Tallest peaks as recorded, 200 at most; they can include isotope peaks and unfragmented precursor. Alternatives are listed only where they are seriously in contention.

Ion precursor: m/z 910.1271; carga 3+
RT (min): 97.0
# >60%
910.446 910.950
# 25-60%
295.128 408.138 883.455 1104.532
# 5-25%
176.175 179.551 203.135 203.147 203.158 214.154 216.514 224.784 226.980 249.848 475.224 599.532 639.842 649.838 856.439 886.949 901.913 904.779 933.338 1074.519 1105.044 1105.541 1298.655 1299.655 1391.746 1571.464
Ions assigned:
ion	m/z
y2	295.128
b8	883.455
b12 2+	639.842
b13	1391.746
b20 2+	1104.532
ID: (+57.02)-RAAGEVLEPANLLAEEKDEDLLFE [very low] / RAAGEVLE(+57.02)PANLLAEEKDEDLLFE [very low]

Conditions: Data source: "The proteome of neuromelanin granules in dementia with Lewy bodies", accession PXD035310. The sample was prepared from Homo sapiens. Proteins were proteolysed with trypsin. Instrument = Orbitrap Fusion Lumos; fragmentation = HCD.